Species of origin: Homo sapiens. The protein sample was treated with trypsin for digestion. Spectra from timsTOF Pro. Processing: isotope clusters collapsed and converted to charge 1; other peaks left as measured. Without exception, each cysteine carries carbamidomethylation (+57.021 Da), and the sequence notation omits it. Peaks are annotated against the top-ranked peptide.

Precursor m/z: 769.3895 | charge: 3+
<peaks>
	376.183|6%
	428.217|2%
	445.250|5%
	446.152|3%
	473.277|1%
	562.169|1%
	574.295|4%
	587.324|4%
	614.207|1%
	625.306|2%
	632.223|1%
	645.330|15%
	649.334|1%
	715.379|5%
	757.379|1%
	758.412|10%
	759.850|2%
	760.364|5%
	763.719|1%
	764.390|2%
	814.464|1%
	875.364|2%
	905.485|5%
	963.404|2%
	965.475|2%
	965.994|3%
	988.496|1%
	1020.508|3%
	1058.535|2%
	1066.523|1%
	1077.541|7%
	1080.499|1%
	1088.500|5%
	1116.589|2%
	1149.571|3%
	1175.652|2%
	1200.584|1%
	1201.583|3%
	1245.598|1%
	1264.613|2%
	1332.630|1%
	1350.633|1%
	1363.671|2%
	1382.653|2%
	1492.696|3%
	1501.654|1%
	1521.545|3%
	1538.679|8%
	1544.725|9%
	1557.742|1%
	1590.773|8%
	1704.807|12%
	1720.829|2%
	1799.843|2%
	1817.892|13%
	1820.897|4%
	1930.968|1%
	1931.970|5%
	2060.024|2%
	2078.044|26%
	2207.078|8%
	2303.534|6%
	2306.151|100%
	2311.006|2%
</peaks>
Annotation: y4 at 473.277 | y5 at 587.324 | y6 at 715.379 | y7 at 814.464 | y8 at 965.475 | y9 at 1080.499 | y12 at 1382.653 | y13²⁺ at 760.364 | y14 at 1590.773 | y15 at 1704.807 | y16 at 1817.892 | y17 at 1930.968 | y17²⁺ at 965.994 | y18 at 2078.044 | y19 at 2207.078 | b3 at 376.183 | b13 at 1492.696 | b19²⁺ at 1066.523 | y16-H2O at 1799.843 | y18-H2O at 2060.024 | precursor-NH3³⁺ at 763.719 | precursor at 2306.151
ID: VEFLLNAHSSKDEVQNAVQR with a sodium ion in place of a proton (+21.982 Da); the site is not settled, probability 90%
Precursor neutral mass: 2305.147 Da